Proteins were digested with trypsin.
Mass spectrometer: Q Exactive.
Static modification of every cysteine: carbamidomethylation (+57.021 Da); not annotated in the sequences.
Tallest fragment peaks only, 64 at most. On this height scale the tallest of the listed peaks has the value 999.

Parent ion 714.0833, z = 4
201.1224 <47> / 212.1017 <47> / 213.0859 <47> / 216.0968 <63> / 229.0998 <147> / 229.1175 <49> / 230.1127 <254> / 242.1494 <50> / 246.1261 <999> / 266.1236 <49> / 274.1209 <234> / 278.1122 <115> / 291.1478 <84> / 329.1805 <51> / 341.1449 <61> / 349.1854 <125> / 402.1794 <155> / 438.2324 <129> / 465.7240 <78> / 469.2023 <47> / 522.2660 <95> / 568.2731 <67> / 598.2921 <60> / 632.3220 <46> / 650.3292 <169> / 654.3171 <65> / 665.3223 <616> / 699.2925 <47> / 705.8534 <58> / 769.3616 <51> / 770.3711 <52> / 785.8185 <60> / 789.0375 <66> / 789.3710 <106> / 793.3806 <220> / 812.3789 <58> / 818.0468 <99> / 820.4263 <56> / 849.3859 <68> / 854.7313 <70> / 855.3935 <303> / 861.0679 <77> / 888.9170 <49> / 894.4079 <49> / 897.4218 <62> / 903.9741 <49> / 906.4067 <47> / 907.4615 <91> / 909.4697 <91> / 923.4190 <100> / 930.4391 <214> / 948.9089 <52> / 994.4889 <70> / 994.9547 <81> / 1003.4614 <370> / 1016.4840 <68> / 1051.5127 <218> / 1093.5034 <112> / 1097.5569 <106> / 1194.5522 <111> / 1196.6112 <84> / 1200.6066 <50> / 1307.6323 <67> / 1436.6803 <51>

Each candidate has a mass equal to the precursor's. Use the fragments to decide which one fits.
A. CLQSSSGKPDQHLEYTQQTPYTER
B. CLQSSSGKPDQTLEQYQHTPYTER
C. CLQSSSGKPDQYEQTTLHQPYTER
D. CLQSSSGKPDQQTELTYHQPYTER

Answer: D
How many b and y ions does each candidate match? 8 for A, 9 for B, 12 for C and 17 for D.

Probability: 0.99
Fragment assignments:
| m/z | ion |
|---|---|
| 212.10 | internal-QT-H2O |
| 213.09 | internal-PD |
| 216.10 | internal-QS |
| 230.11 | internal-QT |
| 242.15 | internal-LQ |
| 246.13 | a2 |
| 266.12 | internal-HQ |
| 274.12 | b2 |
| 329.18 | internal-LQS |
| 341.14 | internal-PDQ |
| 402.18 | b3 |
| 465.72 | y7++ |
| 469.20 | internal-PDQQ |
| 568.27 | y4 |
| 654.32 | y10++ |
| 665.32 | y5 |
| 699.29 | internal-PDQQTE |
| 769.36 | y12++ |
| 789.04 | y20+++ |
| 789.37 | y20+++ isotope |
| 793.38 | y6 |
| 818.05 | y21+++ |
| 888.92 | y14-NH3++ |
| 897.42 | y14++ |
| 930.44 | y7 |
| 994.95 | y16-NH3++ |
| 1003.46 | y16++ |
| 1093.50 | y8 |
| 1194.55 | y9 |
| 1307.63 | y10 |
| 1436.68 | y11 |